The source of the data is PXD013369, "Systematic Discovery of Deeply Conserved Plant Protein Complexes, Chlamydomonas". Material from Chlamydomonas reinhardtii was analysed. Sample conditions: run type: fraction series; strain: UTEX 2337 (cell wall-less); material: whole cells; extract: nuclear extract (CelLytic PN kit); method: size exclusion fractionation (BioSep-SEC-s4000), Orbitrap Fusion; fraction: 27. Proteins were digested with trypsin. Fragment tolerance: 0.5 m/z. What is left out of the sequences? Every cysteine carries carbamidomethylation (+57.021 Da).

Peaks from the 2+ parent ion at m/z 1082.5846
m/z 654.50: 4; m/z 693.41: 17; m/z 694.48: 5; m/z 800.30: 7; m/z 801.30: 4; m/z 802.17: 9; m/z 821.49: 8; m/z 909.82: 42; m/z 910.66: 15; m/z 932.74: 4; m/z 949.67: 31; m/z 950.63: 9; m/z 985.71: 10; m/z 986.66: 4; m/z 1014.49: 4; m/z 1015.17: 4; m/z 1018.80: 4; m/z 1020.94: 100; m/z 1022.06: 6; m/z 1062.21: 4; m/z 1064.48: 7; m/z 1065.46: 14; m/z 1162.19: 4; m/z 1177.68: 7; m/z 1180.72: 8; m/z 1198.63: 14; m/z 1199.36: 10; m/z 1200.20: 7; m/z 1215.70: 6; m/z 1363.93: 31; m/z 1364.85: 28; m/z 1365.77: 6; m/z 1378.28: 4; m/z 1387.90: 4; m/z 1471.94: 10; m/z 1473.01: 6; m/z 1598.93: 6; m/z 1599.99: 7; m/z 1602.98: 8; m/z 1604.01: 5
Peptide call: NSVNFPQTVLDKKPGHIGGR
Estimated confidence: probable
Also possible: none found
Chemical formula: C95H154N30O28 | Calculated monoisotopic mass: 2163.1549 Da | Precursor mass error: -0.1 ppm | Share of listed intensity explained: 30% | Neutral mass: 2163.155 Da
Fragment matches: 693.41 y7, 694.48 y7 13C, 802.17 y15++, 821.49 y8, 949.67 y9, 950.63 y9 13C, 1064.48 y10, 1177.68 y11, 1198.63 b11-NH3, 1215.70 b11, 1471.94 b13, 1473.01 b13 13C, 1602.98 y15, 1604.01 y15 13C